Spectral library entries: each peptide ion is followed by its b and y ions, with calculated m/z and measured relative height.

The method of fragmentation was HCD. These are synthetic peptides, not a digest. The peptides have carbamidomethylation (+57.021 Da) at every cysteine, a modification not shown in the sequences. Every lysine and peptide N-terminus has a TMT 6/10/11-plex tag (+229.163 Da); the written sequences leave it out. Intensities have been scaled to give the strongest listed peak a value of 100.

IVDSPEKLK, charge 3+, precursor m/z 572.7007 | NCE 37
343.254/35 "b1";
376.276/31 "y1";
423.812/16 "y3++";
442.323/14 "b2";
489.360/12 "y2";
536.860/20 "y5++";
557.350/66 "b3";
580.376/100 "y6++";
614.371/9 "b7++";
637.890/18 "y7++";
644.382/15 "b4";
670.913/5 "b8++";
687.424/36 "y8++";
870.477/7 "b6";
1072.713/8 "y5";
1274.772/5 "y7"

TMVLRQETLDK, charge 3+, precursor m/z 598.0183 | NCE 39
331.218/24 "b1";
376.276/100 "y1";
415.760/27 "b5++";
462.258/42 "b2";
479.789/4 "b6++";
491.303/44 "y2";
544.310/16 "b7++";
559.822/2 "y7++";
561.327/69 "b3";
594.834/7 "b8++";
604.387/22 "y3";
616.364/2 "y8++";
651.376/4 "b9++";
665.898/4 "y9++";
674.411/24 "b4";
705.434/27 "y4";
708.890/42 "b10++";
731.418/9 "y10++";
830.512/4 "b5";
834.477/11 "y5";
962.536/7 "y6"

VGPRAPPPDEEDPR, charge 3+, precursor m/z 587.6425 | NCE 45
175.119/50 "y1";
272.172/100 "y2";
320.211/13 "b4++";
329.239/8 "b1";
355.729/2 "b5++";
386.260/11 "b2";
404.256/6 "b6++";
452.782/5 "b7++";
501.308/1 "b8++";
558.822/12 "b9++";
639.414/4 "b4";
645.284/1 "y5";
710.451/1 "b5";
745.378/1 "b12++";
857.364/1 "y7";
1116.636/2 "b9"

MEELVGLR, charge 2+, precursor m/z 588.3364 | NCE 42
175.119/92 "y1";
288.203/6 "y2";
345.224/11 "y3";
361.211/20 "b1";
444.293/8 "y4";
490.253/29 "b2";
557.377/28 "y5";
619.296/100 "b3";
686.420/23 "y6";
732.380/77 "b4";
815.462/18 "y7";
831.448/25 "b5";
888.470/39 "b6"

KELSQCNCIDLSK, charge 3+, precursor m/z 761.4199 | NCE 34
294.218/3 "b1++";
358.739/30 "b2++";
376.276/36 "y1";
415.281/16 "b3++";
458.797/23 "b4++";
463.308/67 "y2";
522.826/30 "b5++";
576.392/70 "y3";
587.428/8 "b1";
602.842/31 "b6++";
619.807/1 "y8++";
659.863/51 "b7++";
691.419/100 "y4";
716.471/10 "b2";
739.878/56 "b8++";
796.420/12 "b9++";
804.503/35 "y5";
829.555/8 "b3";
853.934/57 "b10++";
910.476/6 "b11++";
916.587/8 "b4";
953.992/3 "b12++";
964.534/13 "y6";
1044.645/7 "b5";
1078.576/9 "y7";
1204.676/3 "b6";
1238.607/5 "y8";
1318.719/3 "b7";
1453.698/2 "y10"

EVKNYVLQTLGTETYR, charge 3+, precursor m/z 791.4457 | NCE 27
175.119/16 "y1";
359.213/5 "b1";
408.273/5 "b3++";
439.230/16 "y3";
465.295/11 "b4++";
546.826/42 "b5++";
568.273/5 "y4";
596.361/100 "b6++";
652.903/74 "b7++";
669.320/5 "y5";
716.932/63 "b8++";
726.342/42 "y6";
767.456/58 "b9++";
823.998/21 "b10++";
839.426/21 "y7";
852.508/11 "b11++";
940.473/21 "y8";
958.028/5 "y14++";
967.554/11 "b13++";
1068.532/16 "y9";
1099.609/5 "b15++";
1181.616/21 "y10";
1280.684/5 "y11"

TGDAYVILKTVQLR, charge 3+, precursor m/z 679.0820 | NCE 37
175.119/80 "y1";
503.266/100 "b3";
574.303/40 "b4";
600.406/20 "y8++";
616.378/20 "y5";
710.434/40 "b9++";
737.367/60 "b5";
760.958/20 "b10++";
766.990/80 "y11++";
810.492/20 "b11++";
836.435/60 "b6";
853.014/20 "y13++";
874.522/40 "b12++";
931.064/40 "b13++";
949.519/20 "b7"

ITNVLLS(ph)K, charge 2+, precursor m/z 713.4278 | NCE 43
343.254/74 "b1";
376.276/42 "y1";
444.302/36 "b2";
558.345/100 "b3";
657.413/69 "b4";
770.497/42 "b5";
883.581/8 "b6"

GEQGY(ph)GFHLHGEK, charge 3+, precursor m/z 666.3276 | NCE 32
350.203/38 "y4++";
376.276/22 "y1";
406.745/19 "y5++";
416.234/7 "b2";
475.274/15 "y6++";
505.318/11 "y2";
544.293/6 "b3";
562.340/80 "y3";
593.250/100 "b8++";
649.792/32 "b9++";
699.399/82 "y4";
718.322/25 "b10++";
727.345/6 "y10++";
811.354/9 "b12++";
812.483/24 "y5";
901.365/8 "b6";
1048.434/26 "b7";
1185.493/10 "b8";
1298.577/7 "b9"

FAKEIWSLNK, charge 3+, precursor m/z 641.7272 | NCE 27
376.276/7 "y1";
377.239/7 "b1";
403.270/7 "b3++";
448.276/3 "b2";
467.792/52 "b4++";
490.319/31 "y2";
524.334/100 "b5++";
603.403/22 "y3";
617.373/67 "b6++";
660.889/48 "b7++";
690.435/37 "y4";
717.431/29 "b8++";
738.453/6 "y8++";
773.971/12 "y9++";
774.453/19 "b9++";
876.514/39 "y5";
989.598/9 "y6"